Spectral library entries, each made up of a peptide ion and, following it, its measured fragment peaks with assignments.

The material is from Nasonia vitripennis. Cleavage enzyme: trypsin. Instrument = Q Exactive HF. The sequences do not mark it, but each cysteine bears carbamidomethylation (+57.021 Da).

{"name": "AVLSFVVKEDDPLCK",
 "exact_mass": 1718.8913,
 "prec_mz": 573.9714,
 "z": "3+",
 "x": [143.117,517.278,171.112,307.142,775.397,1004.466,120.081,129.102,718.857,1103.532,876.371,1033.518,187.107,330.181,199.180,136.075,334.175,675.338,147.112,447.257,921.439,201.123,215.102,235.107,348.191,831.430,920.439,173.128,502.735,601.802,632.305,175.119,207.113,419.262,747.334,587.265,552.271,833.405,130.086,219.148],
 "rel": [100.0,74.6,41.8,34.6,33.1,24.5,23.8,23.2,22.3,21.1,19.8,18.0,17.1,17.0,14.2,11.7,10.9,10.3,9.9,9.8,9.5,9.0,8.6,8.6,8.5,8.3,8.2,8.1,7.4,6.8,6.4,6.3,6.1,6.1,6.1,6.0,5.9,5.8,5.8,5.6],
 "ion": ["a(2)","y(4)","b(2)","y(2)","y(13)(2+)","y(8)","imm. F","y(1)-18","y(12)(2+)","y(9)","y(7)","","","int(LSF-18)","","","int(SFV)","y(11)(2+)","y(1)","int(VLSF)","","int(LS)","","int(SF)","int(LSF)","","","int(LS-28)","y(8)(2+)","y(10)(2+)","y(5)","","int(SF-28)","","y(6)","","y(9)(2+)","","y(1)-17",""]}
Posterior probability: 99%

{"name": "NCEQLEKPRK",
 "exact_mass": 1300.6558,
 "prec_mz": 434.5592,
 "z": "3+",
 "x": [129.102,400.267,441.265,505.293,514.298,594.313,132.077,392.872,449.779,740.361,550.303,440.770,599.308,173.129,528.362,577.298,657.405,553.807,102.055,770.484,554.301,450.275,599.803,328.060,264.685,385.745,240.097,98.985,585.800,129.066,496.781,426.214,275.081,147.113,418.139,530.268,409.536,258.108,613.306,403.531],
 "rel": [100.0,73.6,60.5,59.5,58.4,56.4,51.7,48.0,44.2,42.9,41.2,36.4,35.1,35.0,32.9,31.8,31.6,24.9,24.0,23.0,19.9,19.4,18.5,18.0,16.8,16.7,15.0,14.1,14.0,13.9,13.6,13.6,13.3,12.7,12.6,12.5,12.2,12.1,11.5,7.6],
 "ion": ["y(1)-18","y(3)","y(7)-17(2+)","y(8)-18(2+)","y(8)(2+)","y(9)(2+)","","","y(7)(2+)","","","y(7)-18(2+)","","","y(4)","","y(5)","","imm. E","y(6)","","","","","y(4)(2+)","y(6)(2+)","int(EQ-18)","","y(9)-17(2+)","","","","b(2)","y(1)","int(CEQ)","","","int(EQ)","",""]}
Posterior probability: 99%

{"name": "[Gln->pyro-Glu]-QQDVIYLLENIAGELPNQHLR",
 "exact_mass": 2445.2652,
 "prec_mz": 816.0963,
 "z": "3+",
 "x": [256.226,238.216,221.189,355.124,1134.599,426.197,454.192,764.415,196.206,203.179,1063.563,786.482,1375.718,177.112,567.274,715.448,877.501,443.173,940.502,175.118,187.107,240.097,933.551,802.431,1361.729,239.199,830.501,277.154,288.202,859.479,746.400,357.176,201.124,210.221,730.336,243.132,1006.542,773.477,858.971,390.238],
 "rel": [100.0,98.2,49.2,34.8,31.2,30.2,28.1,27.3,26.6,23.2,22.4,13.6,13.2,13.1,12.2,11.9,10.7,10.6,10.2,9.9,8.7,8.5,8.0,6.9,6.7,6.5,6.5,6.5,6.3,5.9,5.7,5.7,5.6,5.2,5.2,4.8,4.5,4.5,4.5,4.4],
 "ion": ["","","","b(3)","y(10)","a(4)","b(4)","y(6)","","","y(9)","","","","b(5)","","y(7)","","y(16)(2+)","y(1)","","b(2)","","y(14)(2+)","y(12)","","","","y(2)","y(15)(2+) 13C","","int(LEN)","","","b(6)","","y(8)","","y(15)(2+)","int(IYL)"]}
Posterior probability: 99%